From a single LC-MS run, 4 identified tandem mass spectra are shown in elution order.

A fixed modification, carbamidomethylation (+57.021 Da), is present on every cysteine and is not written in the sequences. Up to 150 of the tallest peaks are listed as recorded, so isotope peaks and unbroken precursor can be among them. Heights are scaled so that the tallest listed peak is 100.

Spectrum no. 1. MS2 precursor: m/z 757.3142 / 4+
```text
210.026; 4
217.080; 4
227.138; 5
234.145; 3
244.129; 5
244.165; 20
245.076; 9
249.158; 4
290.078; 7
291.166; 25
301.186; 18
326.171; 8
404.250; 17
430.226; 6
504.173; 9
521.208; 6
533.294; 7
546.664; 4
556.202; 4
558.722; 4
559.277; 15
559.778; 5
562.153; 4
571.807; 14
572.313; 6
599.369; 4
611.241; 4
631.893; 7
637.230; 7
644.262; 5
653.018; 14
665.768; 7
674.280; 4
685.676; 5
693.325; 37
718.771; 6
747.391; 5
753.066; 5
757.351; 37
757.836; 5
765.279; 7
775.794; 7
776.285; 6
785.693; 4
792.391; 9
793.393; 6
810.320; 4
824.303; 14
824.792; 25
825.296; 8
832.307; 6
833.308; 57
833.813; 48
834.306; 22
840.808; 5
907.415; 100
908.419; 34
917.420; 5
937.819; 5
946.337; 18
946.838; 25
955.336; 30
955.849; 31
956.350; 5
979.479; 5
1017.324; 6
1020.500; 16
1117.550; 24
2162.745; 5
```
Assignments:
  907.415 y8
  693.325 y6
  908.419 y8 13C
  955.336 b17++
  291.166 y3
  946.838 b17-NH3++
  1117.550 y10
  946.337 b17-H2O++
  404.250 y4
  1020.500 y9
  559.277 y10++
  245.076 b2
  792.391 y7
  504.173 int(DVCE)
  326.171 int(DPI)
  637.230 b17+++
  533.294 y5
  290.078 int(CE)
  765.279 b7
  665.768 b12-H2O++
  793.393 y7 13C
  832.307 b15-NH3++
  521.208 int(PGHND)
  840.808 b15++
  753.066 p-NH3++++
  244.129 int(DK)
  559.778 y10++ 13C
  217.080 a2
  234.145 y2
Call: EDPGHNDKHTGCCGDNDPIDVCEIGSK
Estimated confidence: 0.90
Elemental formula: C119H184N38O49S3
Error: +1.3 ppm

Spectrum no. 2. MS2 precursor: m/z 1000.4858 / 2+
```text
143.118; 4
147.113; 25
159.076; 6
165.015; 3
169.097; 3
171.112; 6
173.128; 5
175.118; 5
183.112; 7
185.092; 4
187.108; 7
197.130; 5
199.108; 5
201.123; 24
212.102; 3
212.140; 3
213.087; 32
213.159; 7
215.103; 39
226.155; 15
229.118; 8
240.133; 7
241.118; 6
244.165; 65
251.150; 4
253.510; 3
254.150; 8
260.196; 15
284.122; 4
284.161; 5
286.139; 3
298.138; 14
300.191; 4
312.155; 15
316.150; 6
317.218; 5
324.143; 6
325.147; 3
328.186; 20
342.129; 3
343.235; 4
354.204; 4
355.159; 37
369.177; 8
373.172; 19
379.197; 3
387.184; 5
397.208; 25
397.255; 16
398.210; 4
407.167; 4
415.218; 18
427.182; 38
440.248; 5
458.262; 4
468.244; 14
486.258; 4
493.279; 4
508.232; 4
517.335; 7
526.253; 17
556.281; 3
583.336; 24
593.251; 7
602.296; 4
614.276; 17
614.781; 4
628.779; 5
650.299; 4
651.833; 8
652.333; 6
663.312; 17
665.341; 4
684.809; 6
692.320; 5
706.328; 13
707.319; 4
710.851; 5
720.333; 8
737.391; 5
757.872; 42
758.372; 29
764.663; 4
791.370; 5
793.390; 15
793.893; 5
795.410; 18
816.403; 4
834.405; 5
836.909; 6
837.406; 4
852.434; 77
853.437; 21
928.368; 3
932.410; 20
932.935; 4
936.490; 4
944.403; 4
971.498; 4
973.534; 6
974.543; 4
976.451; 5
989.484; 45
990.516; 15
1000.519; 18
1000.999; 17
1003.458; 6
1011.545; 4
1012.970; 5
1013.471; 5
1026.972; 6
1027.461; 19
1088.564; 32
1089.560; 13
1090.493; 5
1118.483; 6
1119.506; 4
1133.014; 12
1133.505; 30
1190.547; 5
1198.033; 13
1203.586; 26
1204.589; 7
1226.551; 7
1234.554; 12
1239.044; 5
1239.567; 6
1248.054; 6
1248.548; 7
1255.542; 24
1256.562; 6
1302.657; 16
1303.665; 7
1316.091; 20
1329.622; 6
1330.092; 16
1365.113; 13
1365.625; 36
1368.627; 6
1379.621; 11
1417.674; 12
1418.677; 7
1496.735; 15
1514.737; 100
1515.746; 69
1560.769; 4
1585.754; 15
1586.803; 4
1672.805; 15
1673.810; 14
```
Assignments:
  1514.737 y13
  852.434 y7
  1515.746 y13 13C
  989.484 y8
  757.872 y13++
  215.103 b2
  427.182 int(PDVD)
  1088.564 y9
  213.087 int(PD)
  758.372 y13++ 13C
  1203.586 y10
  397.208 b4-H2O
  147.113 y1
  201.123 int(IS)
  583.336 y4
  853.437 y7 13C
  328.186 b3
  795.410 y6
  415.218 b4
  526.253 int(PDVDV)
  663.312 int(PDVDVH)
  397.255 y3
  1302.657 y11
  1672.805 y15
  260.196 y2
  1496.735 y13-H2O
  312.155 int(PDV)
  793.390 y14++
  1673.810 y15 13C
  298.138 int(DIS-H2O)
  468.244 b5-H2O
  1089.560 y9 13C
  229.118 int(DI)
  651.833 y11++
  1204.589 y10 13C
  1303.665 y11 13C
  183.112 int(IS-H2O)
  187.108 a2
  316.150 int(DIS)
  159.076 int(SA)
  836.909 y15++
  324.143 int(WH)
  652.333 y11++ 13C
  173.128 int(IS-CO)
  387.184 int(DISA)
  793.893 y14++ 13C
  251.150 int(HL)
  284.122 int(APD)
  185.092 int(PD-CO)
  407.167 int(HGPD)
  398.210 b4-H2O 13C
  602.296 y10++
  300.191 a3
  486.258 b5
  458.262 a5
  837.406 y15++ 13C
  169.097 int(AP)
Call: VDISAPDVDVHGPDWHLK
Estimated confidence: 0.90
Elemental formula: C90H134N24O28
Error: -11.4 ppm

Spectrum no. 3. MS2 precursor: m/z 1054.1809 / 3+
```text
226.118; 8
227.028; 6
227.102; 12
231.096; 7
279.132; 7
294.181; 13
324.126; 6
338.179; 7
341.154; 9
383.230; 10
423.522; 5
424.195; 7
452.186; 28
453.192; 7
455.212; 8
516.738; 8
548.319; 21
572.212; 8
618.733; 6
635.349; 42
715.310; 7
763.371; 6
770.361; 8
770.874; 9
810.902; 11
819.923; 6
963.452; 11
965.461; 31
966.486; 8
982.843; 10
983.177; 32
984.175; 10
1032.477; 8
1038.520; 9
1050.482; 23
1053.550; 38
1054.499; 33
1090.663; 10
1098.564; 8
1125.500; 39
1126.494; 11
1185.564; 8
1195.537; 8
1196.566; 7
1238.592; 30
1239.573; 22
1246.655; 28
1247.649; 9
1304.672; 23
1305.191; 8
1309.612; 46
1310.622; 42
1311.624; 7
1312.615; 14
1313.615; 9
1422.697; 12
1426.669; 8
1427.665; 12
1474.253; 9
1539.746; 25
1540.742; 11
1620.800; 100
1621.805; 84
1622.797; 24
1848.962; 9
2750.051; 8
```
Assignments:
  1620.800 y14
  1621.805 y14 13C
  1309.612 y11
  1310.622 y11 13C
  635.349 y5
  1125.500 y9
  965.461 y8
  1238.592 y10
  452.186 b4
  1539.746 b14
  1622.797 y14 13C2
  1050.482 b10
  548.319 y4
  1312.615 b12
  1427.665 b13 13C
  1422.697 y12
  810.902 y14++
  1540.742 b14 13C
  1126.494 y9 13C
  963.452 b9
  383.230 int(PTIA)
  1313.615 b12 13C
  226.118 int(QP)
  1426.669 b13
  770.361 b14++
  1195.537 b11-H2O
  1032.477 b10-H2O
  516.738 b10-H2O++
  338.179 y2
  1311.624 y11 13C2
  453.192 b4 13C
  1196.566 b22-H2O++
  424.195 a4
  231.096 int(TE)
  763.371 b7
  324.126 b3
Call: ADHQPLTEASYVNLPTIALCNTDSPLRY picked at isotope +1
Estimated confidence: 0.90
Elemental formula: C138H215N37O46S

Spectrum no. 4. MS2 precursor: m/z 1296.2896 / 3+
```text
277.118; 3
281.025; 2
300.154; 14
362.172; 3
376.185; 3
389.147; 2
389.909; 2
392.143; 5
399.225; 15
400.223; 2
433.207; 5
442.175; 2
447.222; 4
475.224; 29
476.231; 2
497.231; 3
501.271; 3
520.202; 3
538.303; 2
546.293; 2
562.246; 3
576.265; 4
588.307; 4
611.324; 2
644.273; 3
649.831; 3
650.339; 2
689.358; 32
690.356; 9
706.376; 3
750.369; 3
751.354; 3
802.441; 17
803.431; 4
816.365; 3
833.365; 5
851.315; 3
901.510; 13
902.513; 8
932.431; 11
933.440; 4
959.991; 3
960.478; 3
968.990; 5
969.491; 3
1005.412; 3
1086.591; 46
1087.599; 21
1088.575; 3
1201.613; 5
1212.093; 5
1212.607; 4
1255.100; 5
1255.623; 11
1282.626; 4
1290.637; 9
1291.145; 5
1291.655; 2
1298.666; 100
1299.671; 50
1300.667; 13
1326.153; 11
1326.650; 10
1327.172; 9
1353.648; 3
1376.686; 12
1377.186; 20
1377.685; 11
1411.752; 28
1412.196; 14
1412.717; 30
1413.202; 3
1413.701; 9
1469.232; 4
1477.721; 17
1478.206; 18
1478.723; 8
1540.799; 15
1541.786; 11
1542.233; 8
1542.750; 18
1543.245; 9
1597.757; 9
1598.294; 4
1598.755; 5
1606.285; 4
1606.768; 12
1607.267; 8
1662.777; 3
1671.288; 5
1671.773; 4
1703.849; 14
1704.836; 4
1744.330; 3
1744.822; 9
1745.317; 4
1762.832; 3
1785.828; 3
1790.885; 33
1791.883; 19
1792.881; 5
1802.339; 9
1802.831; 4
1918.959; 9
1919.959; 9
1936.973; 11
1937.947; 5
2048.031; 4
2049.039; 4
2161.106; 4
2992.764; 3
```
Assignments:
  1298.666 y12
  1299.671 y12 13C
  1086.591 y10
  1790.885 y16
  689.358 y6
  475.224 y4
  1411.752 y13
  1087.599 y10 13C
  1377.186 y26++ 13C
  1791.883 y16 13C
  1477.721 y28++
  802.441 y7
  1540.799 y14
  399.225 b4
  300.154 int(ALD)
  1703.849 y15
  1412.196 y27++
  901.510 y8
  1300.667 y12 13C2
  1606.768 y30++
  1376.686 y26++
  1377.685 y26++ 13C2
  1326.153 y25++
  1326.650 y25++ 13C
  1597.757 y30-H2O++
  690.356 y6 13C
  1919.959 y17 13C
  1802.339 y33++
  1744.822 y32++
  1918.959 y17
  1290.637 y24++
  1607.267 y30++ 13C
  902.513 y8 13C
  1542.233 y29++
  1255.100 y23++
  1792.881 y16 13C2
  1291.145 y24++ 13C
  1671.288 y31++
  1201.613 y11
  392.143 int(DFE)
  447.222 int(ALDF)
  2049.039 y18 13C
  588.307 y5
  2048.031 y18
  1802.831 y33++ 13C
  1469.232 y28-NH3++
  2161.106 y19
  1745.317 y32++ 13C
  959.991 y17++
  1662.777 y31-NH3++
  277.118 int(FE)
  649.831 y12++
  706.376 y13++
  497.231 int(PDGQV)
  376.185 int(LDF)
  476.231 y4 13C
  1291.655 y24++ 13C2
  546.293 b5
  650.339 y12++ 13C
Call: VALDFEQ(deam)EMATAASSSSLEKSYELPDGQVITIGNER
Estimated confidence: 0.85
Could also be: VALDFEQEMATAASSSSLEKSYELPDGQVITIGNER picked at isotope +1, 0.15
Elemental formula: C166H264N42O63S
Error: +0.1 ppm

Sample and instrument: Species of origin: Homo sapiens. Sample conditions: clinical group: rheumatoid arthritis; material: CD4+ T cells; method: LC-MS/MS Q Exactive. Ions fragmented via HCD.